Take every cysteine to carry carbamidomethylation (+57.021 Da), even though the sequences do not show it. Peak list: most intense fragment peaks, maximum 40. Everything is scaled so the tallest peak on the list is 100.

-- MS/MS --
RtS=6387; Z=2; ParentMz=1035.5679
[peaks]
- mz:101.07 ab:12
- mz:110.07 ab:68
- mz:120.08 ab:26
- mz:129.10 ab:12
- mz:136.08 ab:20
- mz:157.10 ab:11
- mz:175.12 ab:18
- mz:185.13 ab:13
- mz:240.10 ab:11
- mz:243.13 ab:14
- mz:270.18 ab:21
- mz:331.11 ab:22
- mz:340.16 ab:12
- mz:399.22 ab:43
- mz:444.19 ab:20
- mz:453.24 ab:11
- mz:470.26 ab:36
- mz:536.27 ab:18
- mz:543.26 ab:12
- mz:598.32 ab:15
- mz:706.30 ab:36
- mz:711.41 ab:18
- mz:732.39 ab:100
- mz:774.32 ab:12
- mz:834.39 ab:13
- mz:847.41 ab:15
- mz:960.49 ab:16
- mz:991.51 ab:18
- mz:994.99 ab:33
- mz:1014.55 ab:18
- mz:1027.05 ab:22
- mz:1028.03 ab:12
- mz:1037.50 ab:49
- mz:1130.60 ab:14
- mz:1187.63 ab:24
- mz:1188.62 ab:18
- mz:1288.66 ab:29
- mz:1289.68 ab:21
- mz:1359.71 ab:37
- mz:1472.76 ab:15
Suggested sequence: [Carbamyl]-LLEAQIATGGIIDPVHSHR
How sure: 0.90
Also possible: none
Modifications: carbamylation on the N-terminus
Theoretical neutral mass: 2069.1018 Da
Backbone bonds with an ion: 14 of 18
Observed mass: 2069.121 Da
Order not shown by the fragments: G10-I11, P14-V15, H16-H18
Fragment matches: 101.07 = immonium Q, 110.07 = immonium H, 129.10 = a1, 157.10 = b1, 175.12 = y1, 185.13 = internal IA, 243.13 = internal LE, 270.18 = b2, 399.22 = b3, 470.26 = b4, 536.27 = y4, 598.32 = b5, 711.41 = b6, 732.39 = y6, 847.41 = y7, 960.49 = y8, 1027.05 = precursor-17(2+), 1130.60 = y10, 1187.63 = y11, 1288.66 = y12, 1359.71 = y13

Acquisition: Species: Homo sapiens. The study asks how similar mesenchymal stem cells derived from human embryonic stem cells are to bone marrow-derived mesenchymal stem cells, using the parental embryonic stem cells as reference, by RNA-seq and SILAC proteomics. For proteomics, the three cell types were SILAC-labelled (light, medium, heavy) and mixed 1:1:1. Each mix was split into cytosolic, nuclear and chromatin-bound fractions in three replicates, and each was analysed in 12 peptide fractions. Sample details: material: cultured cells; method: SILAC triplex (light, medium, heavy), Q Exactive HCD DDA; mixed cell types: embryonic stem cells, embryonic stem cell-derived MSC, bone marrow-derived MSC; extract: chromatin-bound protein fraction; fraction: 7. Protein digestion was performed with trypsin. The fragments were produced by HCD.